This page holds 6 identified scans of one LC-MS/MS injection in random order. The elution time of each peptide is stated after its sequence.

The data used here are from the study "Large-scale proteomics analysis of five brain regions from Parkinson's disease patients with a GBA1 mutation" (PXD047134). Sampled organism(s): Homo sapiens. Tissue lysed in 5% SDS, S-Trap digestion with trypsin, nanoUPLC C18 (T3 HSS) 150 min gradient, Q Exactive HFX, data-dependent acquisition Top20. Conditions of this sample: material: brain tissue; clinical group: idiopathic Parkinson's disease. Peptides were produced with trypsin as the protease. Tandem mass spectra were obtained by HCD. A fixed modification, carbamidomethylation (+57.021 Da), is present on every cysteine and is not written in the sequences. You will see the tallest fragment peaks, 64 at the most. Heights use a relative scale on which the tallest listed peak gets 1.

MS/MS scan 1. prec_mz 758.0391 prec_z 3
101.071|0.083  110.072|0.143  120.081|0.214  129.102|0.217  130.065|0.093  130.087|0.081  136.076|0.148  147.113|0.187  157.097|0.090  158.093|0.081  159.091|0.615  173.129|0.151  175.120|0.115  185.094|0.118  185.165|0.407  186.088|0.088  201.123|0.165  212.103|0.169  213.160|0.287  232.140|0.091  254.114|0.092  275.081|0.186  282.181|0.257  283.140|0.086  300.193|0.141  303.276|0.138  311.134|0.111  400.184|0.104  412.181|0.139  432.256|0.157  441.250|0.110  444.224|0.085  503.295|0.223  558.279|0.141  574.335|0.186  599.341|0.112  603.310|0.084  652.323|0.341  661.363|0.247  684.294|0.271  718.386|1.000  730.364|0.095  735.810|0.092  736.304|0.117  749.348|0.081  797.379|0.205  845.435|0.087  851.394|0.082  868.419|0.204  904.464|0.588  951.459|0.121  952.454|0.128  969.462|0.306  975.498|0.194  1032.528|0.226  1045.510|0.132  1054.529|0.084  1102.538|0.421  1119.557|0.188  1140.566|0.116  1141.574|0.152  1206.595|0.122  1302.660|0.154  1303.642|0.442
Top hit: NPAESGQLATPSSGAWGSAASLGR (0.99)
Peak assignments: 175.120 is y1, 232.140 is y2, 432.256 is y4, 503.295 is y5, 574.335 is y6, 661.363 is y7, 718.386 is y8, 904.464 is y9, 975.498 is y10, 1032.528 is y11, 1119.557 is y12, 1206.595 is y13, 1303.642 is y14, 652.323 is y14++, 212.103 is b2, 283.140 is b3, 412.181 is b4, 684.294 is b7, 797.379 is b8, 868.419 is b9, 969.462 is b10, 158.093 is y1-NH3, 444.224 is y9-NH3++, 1102.538 is y12-NH3, 851.394 is b9-NH3, 951.459 is b10-H2O, 157.097 is int. PS-CO, 173.129 is int. SL-CO, 185.094 is int. PS, 186.088 is int. GQ, 201.123 is int. SL, 400.184 is int. PSSGA, 101.071 is immonium Q, 159.091 is immonium W, 952.454 is b10-H2O iso1
Eluted at 112.3 min

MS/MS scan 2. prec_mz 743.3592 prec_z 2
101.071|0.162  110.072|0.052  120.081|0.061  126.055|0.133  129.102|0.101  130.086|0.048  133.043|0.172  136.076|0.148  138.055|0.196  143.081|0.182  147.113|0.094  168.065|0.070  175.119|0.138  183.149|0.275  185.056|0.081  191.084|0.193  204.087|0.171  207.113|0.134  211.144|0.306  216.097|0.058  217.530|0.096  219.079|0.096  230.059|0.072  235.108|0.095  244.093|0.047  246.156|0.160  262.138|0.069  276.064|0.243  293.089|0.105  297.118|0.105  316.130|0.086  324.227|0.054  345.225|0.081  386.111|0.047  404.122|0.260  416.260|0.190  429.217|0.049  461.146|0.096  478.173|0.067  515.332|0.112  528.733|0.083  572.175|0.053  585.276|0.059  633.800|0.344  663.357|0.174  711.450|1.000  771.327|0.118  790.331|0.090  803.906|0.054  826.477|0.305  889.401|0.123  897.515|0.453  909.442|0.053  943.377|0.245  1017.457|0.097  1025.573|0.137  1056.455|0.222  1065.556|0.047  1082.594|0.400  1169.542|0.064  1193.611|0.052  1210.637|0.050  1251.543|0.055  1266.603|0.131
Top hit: CDQGQADPVVAVAR (0.99)
Peak assignments: 175.119 is y1, 246.156 is y2, 345.225 is y3, 416.260 is y4, 515.332 is y5, 711.450 is y7, 826.477 is y8, 897.515 is y9, 1025.573 is y10, 1082.594 is y11, 276.064 is b2, 404.122 is b3, 461.146 is b4, 386.111 is b3-H2O, 572.175 is b5-NH3, 133.043 is a1, 216.097 is int. DQ-CO, 244.093 is int. DQ, 101.071 is immonium Q
Eluted at 65.7 min

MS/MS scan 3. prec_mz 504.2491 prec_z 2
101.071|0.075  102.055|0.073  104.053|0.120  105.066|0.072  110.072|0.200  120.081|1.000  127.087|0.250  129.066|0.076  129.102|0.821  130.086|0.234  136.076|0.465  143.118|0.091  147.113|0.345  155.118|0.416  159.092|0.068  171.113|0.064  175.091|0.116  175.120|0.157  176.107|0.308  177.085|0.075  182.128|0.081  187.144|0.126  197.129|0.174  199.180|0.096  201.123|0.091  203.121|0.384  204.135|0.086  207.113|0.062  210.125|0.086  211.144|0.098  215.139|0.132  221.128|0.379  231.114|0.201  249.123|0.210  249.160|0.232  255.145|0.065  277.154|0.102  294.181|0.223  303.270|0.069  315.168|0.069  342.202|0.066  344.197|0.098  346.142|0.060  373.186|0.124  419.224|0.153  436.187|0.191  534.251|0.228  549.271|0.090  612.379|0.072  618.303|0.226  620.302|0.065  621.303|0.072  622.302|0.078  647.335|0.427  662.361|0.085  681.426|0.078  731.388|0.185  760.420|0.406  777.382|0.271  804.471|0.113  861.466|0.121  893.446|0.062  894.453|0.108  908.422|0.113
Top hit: VMDLICEK (0.99)
Peak assignments: 147.113 is y1, 436.187 is y3, 549.271 is y4, 662.361 is y5, 777.382 is y6, 908.422 is y7, 231.114 is b2, 346.142 is b3, 129.102 is y1-H2O, 130.086 is y1-NH3, 203.121 is a2, 102.055 is immonium E, 104.053 is immonium M
Probably mixed in: FTILDSQGK, charge 2, m/z 504.77; its peaks: 204.135 is y2, 249.123 is b2, 419.224 is y4, 534.251 is y5, 647.335 is y6, 760.420 is y7, 861.466 is y8
Eluted at 81.7 min

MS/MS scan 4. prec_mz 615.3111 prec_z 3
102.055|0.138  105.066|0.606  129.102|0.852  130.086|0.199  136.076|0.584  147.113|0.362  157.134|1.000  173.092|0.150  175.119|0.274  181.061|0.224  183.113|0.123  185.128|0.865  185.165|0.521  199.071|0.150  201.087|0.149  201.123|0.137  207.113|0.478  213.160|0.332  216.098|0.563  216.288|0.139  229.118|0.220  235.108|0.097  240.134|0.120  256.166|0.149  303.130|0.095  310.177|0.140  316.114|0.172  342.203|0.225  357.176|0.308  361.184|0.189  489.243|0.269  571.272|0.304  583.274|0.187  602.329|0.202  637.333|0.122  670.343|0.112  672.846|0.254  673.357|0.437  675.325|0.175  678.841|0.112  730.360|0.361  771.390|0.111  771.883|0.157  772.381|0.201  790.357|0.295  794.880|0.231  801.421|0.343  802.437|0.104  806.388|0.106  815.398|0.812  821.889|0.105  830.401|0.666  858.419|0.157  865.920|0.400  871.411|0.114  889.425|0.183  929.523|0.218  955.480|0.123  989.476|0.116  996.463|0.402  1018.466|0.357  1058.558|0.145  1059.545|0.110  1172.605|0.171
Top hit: LAAEDATNEKQALQGER (0.99)
Peak assignments: 175.119 is y1, 361.184 is y3, 489.243 is y4, 602.329 is y5, 673.357 is y6, 801.421 is y7, 929.523 is y8, 1058.558 is y9, 1172.605 is y10, 637.333 is y11++, 672.846 is y12++, 730.360 is y13++, 794.880 is y14++, 830.401 is y15++, 865.920 is y16++, 185.128 is b2, 256.166 is b3, 571.272 is b6, 821.889 is y15-NH3++, 157.134 is a2, 316.114 is int. AED, 102.055 is immonium E
Eluted at 56.3 min

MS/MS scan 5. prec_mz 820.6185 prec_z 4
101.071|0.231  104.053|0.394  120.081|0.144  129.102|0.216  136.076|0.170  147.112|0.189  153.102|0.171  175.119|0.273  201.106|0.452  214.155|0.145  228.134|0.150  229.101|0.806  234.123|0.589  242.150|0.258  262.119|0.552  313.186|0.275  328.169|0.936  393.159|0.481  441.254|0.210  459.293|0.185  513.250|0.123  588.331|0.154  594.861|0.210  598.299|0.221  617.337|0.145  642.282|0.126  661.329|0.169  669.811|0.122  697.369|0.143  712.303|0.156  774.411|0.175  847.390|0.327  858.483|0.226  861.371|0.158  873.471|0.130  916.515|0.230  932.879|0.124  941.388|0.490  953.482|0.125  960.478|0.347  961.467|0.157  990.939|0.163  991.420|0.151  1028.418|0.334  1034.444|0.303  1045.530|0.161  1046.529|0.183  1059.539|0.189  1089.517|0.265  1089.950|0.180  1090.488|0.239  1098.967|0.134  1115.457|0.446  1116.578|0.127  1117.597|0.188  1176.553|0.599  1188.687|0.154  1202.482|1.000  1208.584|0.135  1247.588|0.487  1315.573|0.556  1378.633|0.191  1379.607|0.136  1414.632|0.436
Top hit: QLAPGMVQQMQSVCSDCNGEGEVINEKDR (0.98)
Peak assignments: 175.119 is y1, 661.329 is y5, 774.411 is y6, 873.471 is y7, 1059.539 is y9, 861.371 is y15++, 941.388 is y16++, 1034.444 is y18++, 242.150 is b2, 313.186 is b3, 598.299 is b6, 697.369 is b7, 953.482 is b9, 932.879 is y16-NH3++, 1089.950 is y19-NH3++, 101.071 is a1, 214.155 is a2, 513.250 is int. PGMVQ, 104.053 is immonium M
Eluted at 111.6 min

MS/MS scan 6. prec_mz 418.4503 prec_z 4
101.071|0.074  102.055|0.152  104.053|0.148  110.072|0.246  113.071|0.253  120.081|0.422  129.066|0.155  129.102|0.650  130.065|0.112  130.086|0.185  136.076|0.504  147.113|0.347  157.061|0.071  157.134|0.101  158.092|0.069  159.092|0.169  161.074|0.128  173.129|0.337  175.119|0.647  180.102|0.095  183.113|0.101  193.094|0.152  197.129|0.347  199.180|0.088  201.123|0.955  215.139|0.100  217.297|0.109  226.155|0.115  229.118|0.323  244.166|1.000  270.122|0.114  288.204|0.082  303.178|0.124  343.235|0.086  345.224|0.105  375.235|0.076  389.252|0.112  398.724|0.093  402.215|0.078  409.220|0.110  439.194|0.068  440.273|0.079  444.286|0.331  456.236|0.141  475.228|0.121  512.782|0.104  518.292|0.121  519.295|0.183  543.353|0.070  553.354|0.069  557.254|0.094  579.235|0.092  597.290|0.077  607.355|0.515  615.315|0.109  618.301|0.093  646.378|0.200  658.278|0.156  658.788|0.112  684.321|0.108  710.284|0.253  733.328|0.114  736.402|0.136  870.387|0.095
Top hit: EILSDDKHDWEQR (0.99)
Peak assignments: 175.119 is y1, 303.178 is y2, 618.301 is y4, 733.328 is y5, 870.387 is y6, 557.254 is y8++, 439.194 is y10+++, 158.092 is y1-NH3, 102.055 is a1, 215.139 is a2, 101.071 is immonium Q, 110.072 is immonium H, 159.092 is immonium W
Probably mixed in: MKGDYDVTVPK, charge 3, m/z 418.21; its peaks: 147.113 is y1, 244.166 is y2, 343.235 is y3, 444.286 is y4, 543.353 is y5, 710.284 is b6
Eluted at 61.1 min